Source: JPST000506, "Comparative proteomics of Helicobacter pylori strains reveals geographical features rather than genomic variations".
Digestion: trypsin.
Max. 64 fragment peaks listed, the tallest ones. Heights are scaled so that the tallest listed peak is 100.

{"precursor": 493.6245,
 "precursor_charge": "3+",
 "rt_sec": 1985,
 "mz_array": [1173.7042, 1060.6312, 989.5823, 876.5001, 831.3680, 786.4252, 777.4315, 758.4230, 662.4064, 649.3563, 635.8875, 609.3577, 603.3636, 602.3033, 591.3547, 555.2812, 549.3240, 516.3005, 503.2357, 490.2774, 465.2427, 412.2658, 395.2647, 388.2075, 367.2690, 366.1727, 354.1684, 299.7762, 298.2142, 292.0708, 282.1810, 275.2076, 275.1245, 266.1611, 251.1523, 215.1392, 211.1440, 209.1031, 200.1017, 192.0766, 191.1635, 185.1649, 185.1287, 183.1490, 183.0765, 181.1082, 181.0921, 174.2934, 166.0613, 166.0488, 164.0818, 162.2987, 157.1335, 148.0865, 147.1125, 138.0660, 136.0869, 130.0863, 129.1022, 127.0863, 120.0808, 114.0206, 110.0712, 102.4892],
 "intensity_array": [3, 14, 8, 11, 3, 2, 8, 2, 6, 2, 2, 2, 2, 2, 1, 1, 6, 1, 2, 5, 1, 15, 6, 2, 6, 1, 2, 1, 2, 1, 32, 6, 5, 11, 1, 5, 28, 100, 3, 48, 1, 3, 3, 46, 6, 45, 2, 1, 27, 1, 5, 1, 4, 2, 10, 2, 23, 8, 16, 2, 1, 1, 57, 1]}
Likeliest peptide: AHPLALVDLHHKK (0.99)
Modified residues: none
Chemical formula: C68H111N21O16
Monoisotopic mass: 1477.8518 Da
Precursor mass error: -0.1 ppm
Bonds covered: 11 of 12
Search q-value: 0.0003
Source protein: Phosphoenolpyruvate synthase (ppsA, P56070)
Protein positions: 531-543
Observed mass: 1477.852 Da
Residues the ladder does not order: A1-H2
Identified fragments: 209.10 (b2), 110.07 (immonium H), 183.15 (int. PL-CO), 181.11 (a2), 282.18 (int. PLA), 211.14 (int. PL), 129.10 (y1-H2O), 412.27 (y3), 1060.63 (y9), 266.16 (int. HK), 876.50 (y7), 147.11 (y1), 130.09 (y1-NH3), 989.58 (y8), 777.43 (y6), 549.32 (y4), 662.41 (y5), 395.26 (int. PLAL), 275.21 (y2), 490.28 (b5), 275.12 (int. HH), 157.13 (int. LA-CO), 1173.70 (y10), 185.13 (int. LA), 609.36 (int. PLALVD), 503.24 (int. DLHH), 603.36 (b6), 635.89 (y11 2+), 298.21 (int. LAL), 388.21 (int. LHH), 516.30 (int. LHHK), 465.24 (int. VDLH)